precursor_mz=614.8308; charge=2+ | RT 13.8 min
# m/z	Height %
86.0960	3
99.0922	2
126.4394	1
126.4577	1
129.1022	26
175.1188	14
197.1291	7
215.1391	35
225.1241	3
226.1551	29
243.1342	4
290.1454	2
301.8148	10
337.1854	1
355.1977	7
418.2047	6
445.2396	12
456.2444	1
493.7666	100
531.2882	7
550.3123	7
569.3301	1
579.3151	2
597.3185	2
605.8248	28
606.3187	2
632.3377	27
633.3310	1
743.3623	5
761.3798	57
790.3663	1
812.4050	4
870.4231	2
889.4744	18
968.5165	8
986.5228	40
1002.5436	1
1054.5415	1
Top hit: ELPKETIQDR
Match confidence: firm
Matched intensity: 88% | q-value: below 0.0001 | Protein: Clustered mitochondria protein homolog (CLU1, A0A8S8ZTN5) | Position in protein: 276-285 | Species: Sordaria macrospora | Neutral mass: 1227.647 Da | Residues whose order the peaks leave open: none
Peak annotations:
493.7666 y8++
761.3798 y6
986.5228 y8
215.1391 a2
226.1551 internal-PK
605.8248 prec-H2O++
632.3377 y5
889.4744 y7
175.1188 y1
445.2396 y7++
968.5165 y8-H2O
550.3123 y9++
531.2882 y4
355.1977 internal-PKE
418.2047 y3
743.3623 y6-H2O
243.1342 b2
225.1241 b2-H2O
86.0960 imm. L/I
606.3187 prec-NH3++
597.3185 b5
579.3151 b5-H2O
290.1454 y2
337.1854 internal-PKE-H2O
1054.5415 b9
569.3301 a5
456.2444 internal-PKET

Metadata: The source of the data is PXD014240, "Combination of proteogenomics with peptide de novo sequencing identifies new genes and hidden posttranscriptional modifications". Origin (species): Sordaria macrospora. Sample conditions: strain: R19027 (wild type); genotype: wild type; genome: PRJNA391581; material: mycelium; time: 7 days; medium: BMM liquid medium; method: trypsin digestion, pH 8. Protein cleavage by trypsin.